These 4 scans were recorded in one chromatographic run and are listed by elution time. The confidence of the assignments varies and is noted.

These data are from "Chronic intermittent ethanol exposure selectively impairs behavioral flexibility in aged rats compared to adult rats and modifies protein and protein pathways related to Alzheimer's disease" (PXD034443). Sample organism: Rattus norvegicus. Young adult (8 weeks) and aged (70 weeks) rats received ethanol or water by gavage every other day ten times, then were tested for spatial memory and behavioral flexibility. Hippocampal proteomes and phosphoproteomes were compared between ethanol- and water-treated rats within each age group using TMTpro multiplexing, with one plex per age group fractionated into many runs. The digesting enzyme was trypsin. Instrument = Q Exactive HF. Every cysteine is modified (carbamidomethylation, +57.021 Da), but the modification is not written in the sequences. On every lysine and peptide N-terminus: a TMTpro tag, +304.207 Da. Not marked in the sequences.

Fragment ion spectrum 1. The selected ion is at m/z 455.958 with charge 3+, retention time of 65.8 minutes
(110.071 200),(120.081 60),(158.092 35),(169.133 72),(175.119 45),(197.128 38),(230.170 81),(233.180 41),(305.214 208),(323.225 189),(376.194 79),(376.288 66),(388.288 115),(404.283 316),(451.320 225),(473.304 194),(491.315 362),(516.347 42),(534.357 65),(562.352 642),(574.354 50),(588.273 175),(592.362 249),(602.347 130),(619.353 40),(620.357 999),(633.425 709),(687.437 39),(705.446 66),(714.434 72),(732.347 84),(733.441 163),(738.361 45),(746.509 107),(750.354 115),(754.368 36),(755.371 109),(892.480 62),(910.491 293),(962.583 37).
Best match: VSEIVT[Dehydrated]K
Confidence: fairly high
Close rivals: n/a
Chemical formula: C50[13C]14H110N10[15N]4O17
Taxon: Rattus norvegicus
Annotated peaks:
- 305.21: cleaved tag
- 376.29: a1
- 404.28: b1
- 451.32: y1
- 473.30: b2-H2O
- 491.32: b2
- 516.35: y2-H2O
- 534.36: y2
- 592.36: a3
- 602.35: b3-H2O
- 620.36: b3
- 633.43: y3
- 705.45: a4
- 733.44: b4
- 746.51: y4
- 962.58: y6

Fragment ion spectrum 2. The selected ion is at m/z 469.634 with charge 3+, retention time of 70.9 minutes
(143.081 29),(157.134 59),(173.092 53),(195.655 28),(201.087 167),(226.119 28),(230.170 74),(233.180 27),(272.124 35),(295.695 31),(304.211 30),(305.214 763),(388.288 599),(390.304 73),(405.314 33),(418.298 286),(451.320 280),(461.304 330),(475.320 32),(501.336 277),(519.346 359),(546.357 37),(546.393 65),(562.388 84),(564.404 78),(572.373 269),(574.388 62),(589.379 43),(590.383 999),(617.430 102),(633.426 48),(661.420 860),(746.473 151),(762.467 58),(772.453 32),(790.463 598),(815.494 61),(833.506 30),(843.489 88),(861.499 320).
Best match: unidentified

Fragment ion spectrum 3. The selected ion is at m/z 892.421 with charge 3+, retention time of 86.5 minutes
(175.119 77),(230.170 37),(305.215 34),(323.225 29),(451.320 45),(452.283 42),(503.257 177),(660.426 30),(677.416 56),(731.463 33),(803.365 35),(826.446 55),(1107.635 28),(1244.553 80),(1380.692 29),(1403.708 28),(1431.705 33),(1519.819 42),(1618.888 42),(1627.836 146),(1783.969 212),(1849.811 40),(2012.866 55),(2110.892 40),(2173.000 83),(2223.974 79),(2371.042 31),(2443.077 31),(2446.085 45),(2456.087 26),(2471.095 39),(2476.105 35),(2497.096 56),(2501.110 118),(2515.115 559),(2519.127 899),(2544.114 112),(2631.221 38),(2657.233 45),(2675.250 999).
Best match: unknown

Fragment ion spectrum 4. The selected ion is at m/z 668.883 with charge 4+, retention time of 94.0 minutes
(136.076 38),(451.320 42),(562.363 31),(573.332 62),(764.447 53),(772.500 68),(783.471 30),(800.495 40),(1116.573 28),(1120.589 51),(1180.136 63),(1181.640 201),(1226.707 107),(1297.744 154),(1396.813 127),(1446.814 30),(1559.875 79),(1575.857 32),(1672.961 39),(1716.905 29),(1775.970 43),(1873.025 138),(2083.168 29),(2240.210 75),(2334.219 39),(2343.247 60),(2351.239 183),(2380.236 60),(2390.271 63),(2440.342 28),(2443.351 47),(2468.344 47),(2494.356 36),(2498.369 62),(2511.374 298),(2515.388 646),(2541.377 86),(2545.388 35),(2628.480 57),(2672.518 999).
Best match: REPLPSLEAVYLITPSEK plus a sodium ion in place of a proton (+21.982 Da), site not determined
Confidence: fairly high
Close rivals: n/a
Taxon: Rattus norvegicus
Annotated peaks:
- 136.08: immonium Y
- 451.32: y1
- 562.36: a2
- 573.33: b2-NH3
- 772.50: a4
- 783.47: b4-NH3
- 800.50: b4
- 1226.71: b8
- 1297.74: b9
- 1396.81: b10
- 1446.81: y10
- 1559.88: b11
- 1575.86: y11
- 1672.96: b12
- 1775.97: y13
- 1873.03: y14
- 2083.17: y16
- 2672.52: prec